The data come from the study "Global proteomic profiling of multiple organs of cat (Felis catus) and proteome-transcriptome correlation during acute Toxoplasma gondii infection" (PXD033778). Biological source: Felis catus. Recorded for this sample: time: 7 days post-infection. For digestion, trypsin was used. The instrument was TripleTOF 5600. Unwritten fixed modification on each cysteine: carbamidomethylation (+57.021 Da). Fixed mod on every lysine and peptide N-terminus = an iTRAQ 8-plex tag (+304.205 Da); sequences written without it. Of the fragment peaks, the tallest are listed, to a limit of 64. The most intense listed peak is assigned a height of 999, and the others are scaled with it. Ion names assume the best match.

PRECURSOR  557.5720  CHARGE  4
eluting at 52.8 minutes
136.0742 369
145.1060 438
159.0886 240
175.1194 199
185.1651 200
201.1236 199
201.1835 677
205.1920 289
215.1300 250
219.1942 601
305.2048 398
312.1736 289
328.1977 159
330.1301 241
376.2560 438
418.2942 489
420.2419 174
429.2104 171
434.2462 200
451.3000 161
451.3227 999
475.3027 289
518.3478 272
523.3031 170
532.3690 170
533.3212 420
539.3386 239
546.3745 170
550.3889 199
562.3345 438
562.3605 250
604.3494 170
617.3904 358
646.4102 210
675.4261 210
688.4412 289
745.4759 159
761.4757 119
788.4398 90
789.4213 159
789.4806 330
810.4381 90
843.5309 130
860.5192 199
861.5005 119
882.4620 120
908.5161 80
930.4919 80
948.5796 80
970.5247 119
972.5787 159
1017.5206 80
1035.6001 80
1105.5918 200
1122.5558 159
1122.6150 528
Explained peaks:
451.3227,y(1)+ +K
550.3889,y(2)+ +V
418.2942,b(1)+ +L
562.3605,b(3)+ +SG
675.4261,b(4)+ +L
789.4806,b(5)+ +N
860.5192,b(6)+ +A
1122.6150,b(8)+ +FD
1105.5918,b(8)-NH3+
330.1301,internal AEE
Proposed sequence: LSGLNAFDIAEELVK (confidence 0.99)
PTMs: only the fixed ones | Calculated mass: 2226.2721 Da | Precursor error: -5.9 ppm | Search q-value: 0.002 | Species: Felis catus | Precursor neutral mass: 2226.259 Da